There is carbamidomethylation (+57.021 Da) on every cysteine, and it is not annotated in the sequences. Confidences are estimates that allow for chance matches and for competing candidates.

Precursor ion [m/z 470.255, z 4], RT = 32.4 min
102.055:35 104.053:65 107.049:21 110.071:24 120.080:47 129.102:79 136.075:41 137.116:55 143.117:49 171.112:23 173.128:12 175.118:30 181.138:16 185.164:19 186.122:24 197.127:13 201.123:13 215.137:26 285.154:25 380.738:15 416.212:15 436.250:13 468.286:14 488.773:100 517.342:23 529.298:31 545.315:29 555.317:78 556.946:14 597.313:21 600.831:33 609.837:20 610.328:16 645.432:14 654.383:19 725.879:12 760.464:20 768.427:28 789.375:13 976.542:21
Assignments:
175.118 y1 +R
517.342 y4 +TKI
645.432 y5 +K
760.464 y6 +D
380.738 y6^2
976.542 y8 +SE
488.773 y8^2
545.315 y9^2 +I
609.837 y10^2 +E
416.212 b4
529.298 b5 +L
789.375 b7 +ME
436.250 y7-H2O^2
600.831 y10-H2O^2
102.055 E immonium
104.053 M immonium
Hits:
- SKAELMEISEDKTKIR | 0.99
Mods: none; Chemical formula: C79H140N22O28S; Cleavages seen: 9 of 15; Protein: Lupus La protein (SSB, P05455); Species: Homo sapiens

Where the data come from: Organism(s): Homo sapiens. The study combines limited proteolysis with SILAC to find proteins whose conformation differs between the non-tumorigenic breast epithelial cell line MCF-10A and the breast cancer cell line MCF-7. Lysates from the two labelled cell lines were mixed and digested either with proteinase K then trypsin, or with trypsin alone. MCF-7 versus MCF-7 mixes served as a null control. The sample: material: cell lysate; method: SILAC, Q Exactive; silac pair: MCF-10A vs MCF-7. Proteins were cut into peptides with trypsin. The experiment used HCD for fragmentation.